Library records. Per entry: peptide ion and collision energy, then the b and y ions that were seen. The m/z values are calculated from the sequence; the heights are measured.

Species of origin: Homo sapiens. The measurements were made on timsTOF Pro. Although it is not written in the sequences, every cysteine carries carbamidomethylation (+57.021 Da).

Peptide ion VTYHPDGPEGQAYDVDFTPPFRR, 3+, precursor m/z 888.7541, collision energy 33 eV
336.701 = 1000 = y_5(2+)
501.246 = 918 = b_4
567.806 = 680 = y_9(2+)
713.325 = 381 = b_6
742.370 = 442 = y_12(2+)
920.510 = 673 = y_7
976.469 = 680 = y_17(2+)
1082.508 = 401 = y_19(2+)

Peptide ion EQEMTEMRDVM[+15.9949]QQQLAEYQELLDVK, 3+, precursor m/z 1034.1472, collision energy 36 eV
246.181 = 459 = y_2
361.208 = 518 = y_3
387.151 = 773 = b_3
474.292 = 593 = y_4
587.376 = 203 = y_5
619.239 = 750 = b_5
625.263 = 837 = b_10(2+)
660.856 = 442 = y_11(2+)
716.419 = 668 = y_6
724.885 = 651 = y_12(2+)
762.810 = 872 = b_12(2+)
788.914 = 552 = y_13(2+)
826.839 = 814 = b_13(2+)
844.477 = 442 = y_7
852.944 = 913 = y_14(2+)
890.869 = 587 = b_14(2+)
947.411 = 1000 = b_15(2+)
982.929 = 768 = b_16(2+)
1007.541 = 506 = y_8
1033.509 = 134 = y_17(2+)
1035.423 = 331 = b_8
1047.450 = 518 = b_17(2+)
1128.982 = 355 = b_18(2+)
1136.583 = 721 = y_9
1207.620 = 326 = y_10
1249.519 = 233 = b_10
1357.645 = 349 = y_22(2+)
1422.167 = 52 = y_23(2+)

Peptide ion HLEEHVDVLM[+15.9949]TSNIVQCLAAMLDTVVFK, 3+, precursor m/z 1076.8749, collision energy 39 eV
251.150 = 1000 = b_2
393.250 = 458 = y_3
593.366 = 500 = y_5
660.816 = 514 = b_11(2+)
761.354 = 605 = b_13(2+)
817.896 = 373 = b_14(2+)
821.477 = 542 = y_7
867.430 = 373 = b_15(2+)
931.459 = 711 = b_16(2+)
952.517 = 430 = y_8
1011.475 = 289 = b_17(2+)
1103.535 = 437 = b_19(2+)
1204.574 = 845 = b_21(2+)
1495.765 = 176 = y_13

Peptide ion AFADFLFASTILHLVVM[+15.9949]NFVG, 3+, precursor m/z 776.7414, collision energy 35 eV
219.113 = 726 = b_2
290.150 = 465 = b_3
405.177 = 641 = b_4
552.245 = 1000 = b_5
665.329 = 697 = b_6
682.323 = 676 = y_6
723.395 = 852 = y_13(2+)
774.417 = 753 = b_14(2+)
812.398 = 683 = b_7
883.435 = 859 = b_8
947.003 = 739 = b_17(2+)
1144.618 = 141 = y_10
1297.683 = 697 = b_12

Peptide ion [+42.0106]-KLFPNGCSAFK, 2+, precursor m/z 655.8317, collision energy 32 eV
284.197 = 414 = b_2
431.265 = 278 = b_3
612.281 = 287 = y_5
880.398 = 909 = y_8
1027.467 = 1000 = y_9
1140.551 = 133 = y_10

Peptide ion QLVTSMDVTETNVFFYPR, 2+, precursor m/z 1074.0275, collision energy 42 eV
272.172 = 1000 = y_2
341.218 = 754 = b_3
435.235 = 600 = y_3
442.266 = 827 = b_4
582.303 = 673 = y_4
660.339 = 582 = b_6
729.372 = 973 = y_5
775.365 = 655 = b_7
828.440 = 709 = y_6
874.434 = 618 = b_8
942.483 = 682 = y_7
1043.531 = 573 = y_8
1172.573 = 800 = y_9
1205.572 = 527 = b_11
1273.621 = 854 = y_10

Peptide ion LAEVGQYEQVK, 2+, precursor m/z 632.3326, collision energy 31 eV
246.181 = 618 = y_2
314.171 = 1000 = b_3
374.240 = 313 = y_3
413.239 = 424 = b_4
503.282 = 383 = y_4
666.346 = 668 = y_5
761.383 = 507 = b_7
794.404 = 313 = y_6
851.426 = 530 = y_7
950.494 = 419 = y_8
1018.484 = 327 = b_9
1079.537 = 226 = y_9
1150.574 = 373 = y_10

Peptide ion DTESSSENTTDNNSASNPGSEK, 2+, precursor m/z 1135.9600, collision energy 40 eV
517.262 = 517 = y_5
631.305 = 754 = y_6
736.263 = 1000 = b_7
789.374 = 788 = y_8
951.354 = 542 = b_9
1219.519 = 619 = y_12
1281.471 = 322 = b_12

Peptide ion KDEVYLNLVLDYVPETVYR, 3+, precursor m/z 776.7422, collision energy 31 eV
382.701 = 564 = y_6(2+)
432.235 = 1000 = y_7(2+)
488.261 = 839 = b_8(2+)
537.795 = 705 = b_9(2+)
538.298 = 618 = y_4
594.337 = 470 = b_10(2+)
635.304 = 141 = b_5
651.851 = 604 = b_11(2+)
733.382 = 517 = b_12(2+)
748.388 = 470 = b_6
764.394 = 826 = y_6
782.917 = 678 = b_13(2+)
831.443 = 665 = b_14(2+)
847.462 = 302 = y_14(2+)
862.430 = 463 = b_7
863.462 = 477 = y_7
975.515 = 349 = b_8
1026.526 = 282 = y_8
1074.583 = 369 = b_9
1141.552 = 74 = y_9
1254.636 = 362 = y_10